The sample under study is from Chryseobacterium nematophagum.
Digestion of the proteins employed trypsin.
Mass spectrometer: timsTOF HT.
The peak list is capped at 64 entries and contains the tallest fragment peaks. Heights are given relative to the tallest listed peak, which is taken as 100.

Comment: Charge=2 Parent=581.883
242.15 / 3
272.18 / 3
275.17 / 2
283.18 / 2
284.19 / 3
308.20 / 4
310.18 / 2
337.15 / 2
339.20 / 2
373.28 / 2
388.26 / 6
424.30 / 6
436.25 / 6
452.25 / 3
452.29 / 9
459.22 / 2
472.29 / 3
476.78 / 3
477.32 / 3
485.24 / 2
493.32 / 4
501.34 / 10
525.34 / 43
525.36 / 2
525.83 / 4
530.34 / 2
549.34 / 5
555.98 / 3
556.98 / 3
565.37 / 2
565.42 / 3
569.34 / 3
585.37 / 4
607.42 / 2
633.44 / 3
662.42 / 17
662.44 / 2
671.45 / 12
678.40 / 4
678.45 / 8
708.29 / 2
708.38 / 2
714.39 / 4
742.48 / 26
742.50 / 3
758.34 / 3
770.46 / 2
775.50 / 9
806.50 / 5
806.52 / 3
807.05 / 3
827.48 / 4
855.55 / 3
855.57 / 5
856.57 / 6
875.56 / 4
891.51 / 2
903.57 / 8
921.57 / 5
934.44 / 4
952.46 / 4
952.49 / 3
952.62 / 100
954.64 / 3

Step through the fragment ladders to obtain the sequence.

The precursor at m/z 581.883, charge 2+, has a neutral mass of 1161.751 Da.

Beginning at water plus a proton (19.018), read the y ions from the C-terminus:
y2 275.17: +256.15 = a gap (could be K + Q, in either order)
y3 388.26: +113.09 = L/I
y4 501.34: +113.08 = L/I
y6 671.45: +170.11 = a gap (could be A + V, or G + L/I, in either order)
y7 742.48: +71.03 = A
y8 855.57: +113.09 = L/I
y9 952.62: +97.05 = P
From the last y ion to the intact peptide (MH+): 210.14 = a gap (could be L/I + P, in either order)

b series read N-terminus first; origin at a proton (1.007):
b ion 308.20: +307.19 = residues not identified by this step
b ion 549.34: +241.14 = a gap (could be L/I + Q, in either order)
b ion 662.42: +113.08 = L/I
b ion 775.50: +113.08 = L/I
What is left from the last b ion to MH+ less water: 369.25 = residues not identified by this step

Joining the ladders at b 549.34 and y 671.45: 57.02 = G

Putting the steps together: {210.14}PLAGLLL{256.15}. This is not a full sequence. L is written for L/I.

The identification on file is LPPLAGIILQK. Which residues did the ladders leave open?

210.14: LP, 210.137 by calculation
256.15: QK, 256.154 by calculation
Whole peptide: calculated 1161.749 Da, measured 1161.751.

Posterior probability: 99%
Peak annotations:
275.17 → y2
388.26 → y3
501.34 → y4
671.45 → y6
742.48 → y7
855.57 → y8
952.62 → y9
525.34 → y10(2+)
308.20 → b3
549.34 → b6
662.42 → b7
775.50 → b8
242.15 → internal LQ
284.19 → internal GII
339.20 → internal PLAG
436.25 → internal PPLAG
452.29 → internal PLAGI
565.37 → internal PLAGII